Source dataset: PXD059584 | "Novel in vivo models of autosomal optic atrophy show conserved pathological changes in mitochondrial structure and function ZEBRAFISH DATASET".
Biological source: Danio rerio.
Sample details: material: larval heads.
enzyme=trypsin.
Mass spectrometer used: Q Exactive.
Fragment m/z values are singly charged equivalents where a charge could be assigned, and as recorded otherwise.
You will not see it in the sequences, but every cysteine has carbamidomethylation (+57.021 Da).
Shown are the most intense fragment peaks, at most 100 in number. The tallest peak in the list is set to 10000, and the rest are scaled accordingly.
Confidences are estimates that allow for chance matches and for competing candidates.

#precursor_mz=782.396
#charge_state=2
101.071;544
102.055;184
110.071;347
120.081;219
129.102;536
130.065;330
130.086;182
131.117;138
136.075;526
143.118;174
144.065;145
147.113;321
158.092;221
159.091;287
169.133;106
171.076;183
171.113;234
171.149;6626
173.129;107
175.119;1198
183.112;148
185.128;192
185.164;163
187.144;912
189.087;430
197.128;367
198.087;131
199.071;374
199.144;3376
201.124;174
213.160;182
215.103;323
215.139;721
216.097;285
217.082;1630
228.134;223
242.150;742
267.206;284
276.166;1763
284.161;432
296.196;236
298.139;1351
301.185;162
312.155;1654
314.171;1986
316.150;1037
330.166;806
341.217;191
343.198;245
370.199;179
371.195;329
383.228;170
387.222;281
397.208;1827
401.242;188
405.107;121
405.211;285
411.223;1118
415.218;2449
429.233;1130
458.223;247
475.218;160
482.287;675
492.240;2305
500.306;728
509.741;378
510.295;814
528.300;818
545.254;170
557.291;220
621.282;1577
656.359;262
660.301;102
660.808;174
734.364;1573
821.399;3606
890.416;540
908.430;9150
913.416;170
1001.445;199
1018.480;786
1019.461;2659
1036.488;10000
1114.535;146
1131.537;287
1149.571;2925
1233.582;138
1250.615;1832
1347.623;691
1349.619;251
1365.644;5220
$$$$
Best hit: VVDTLQSSLESETR 0.99
PTMs: none
Elemental formula: C64H110N18O27
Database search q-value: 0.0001
Order not fixed by the main ion series: none
What each peak is: {"immonium Q": 101.071, "immonium E": 102.055, "y1-NH3": 158.092, "a2": 171.149, "int. SL-CO": 173.129, "y1": 175.119, "int. SL-H2O": 183.112, "int. TL-CO": 187.144, "int. DT-CO": 189.087, "int. TL-H2O": 197.128, "int. QS-H2O": 198.087, "int. DT-H2O": 199.071, "b2": 199.144, "int. SL": 201.124, "int. VD": 215.103, "int. TL": 215.139, "int. QS": 216.097, "int. DT": 217.082, "int. LQ": 242.150, "y2": 276.166, "int. VDT-H2O": 298.139, "int. DTL-H2O": 312.155, "b3": 314.171, "int. VDT": 316.150, "int. DTL": 330.166, "int. TLQ": 343.198, "a4": 387.222, "b4-H2O": 397.208, "y3": 405.211, "b4": 415.218, "int. VDTL": 429.233, "int. DTLQ": 458.223, "y4-NH3": 475.218, "y4": 492.240, "a5": 500.306, "y9-H2O(2+)": 509.741, "b5-H2O": 510.295, "b5": 528.300, "y5": 621.282, "b6": 656.359, "y6": 734.364, "y7": 821.399, "y8-H2O": 890.416, "y8": 908.430, "y9-H2O": 1018.480, "y9-NH3": 1019.461, "y9": 1036.488, "y10": 1149.571, "y11-NH3": 1233.582, "y11": 1250.615, "y12": 1365.644}